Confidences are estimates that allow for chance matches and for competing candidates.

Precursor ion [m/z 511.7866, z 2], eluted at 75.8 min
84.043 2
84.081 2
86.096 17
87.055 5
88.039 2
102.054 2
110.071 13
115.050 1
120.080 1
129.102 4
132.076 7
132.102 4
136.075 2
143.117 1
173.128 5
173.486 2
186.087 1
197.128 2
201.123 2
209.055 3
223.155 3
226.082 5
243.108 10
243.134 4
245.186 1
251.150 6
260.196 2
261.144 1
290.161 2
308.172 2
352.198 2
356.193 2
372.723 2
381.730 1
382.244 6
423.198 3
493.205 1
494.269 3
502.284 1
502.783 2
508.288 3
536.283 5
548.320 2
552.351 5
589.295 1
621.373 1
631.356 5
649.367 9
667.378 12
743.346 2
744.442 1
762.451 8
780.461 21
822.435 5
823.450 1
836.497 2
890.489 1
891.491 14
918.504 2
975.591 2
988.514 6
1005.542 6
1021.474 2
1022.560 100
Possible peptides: {"NQLDGIHLL": "99%"}
Chemical formula: C45H75N13O14
Precursor error: +2.9 ppm
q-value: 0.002
Protein's organism: Homo sapiens
Assigned peaks: 84.04 (imm. Q-NH3); 86.10 (imm. L/I); 87.06 (a1); 88.04 (imm. D); 110.07 (imm. H); 132.10 (y1); 226.08 (b2-NH3); 243.11 (b2); 245.19 (y2); 308.17 (internal GIH); 356.19 (b3); 381.73 (y7-H2O^2+); 382.24 (y3); 423.20 (internal DGIH); 502.78 (prec-H2O^2+); 552.35 (y5); 649.37 (y6-H2O); 667.38 (y6); 762.45 (y7-H2O); 780.46 (y7); 891.49 (y8-NH3); 1022.56 (prec)

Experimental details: Sample source (organism): Homo sapiens. Sample preparation did not include digestion with a protease. Mass spectrometer: Orbitrap Fusion.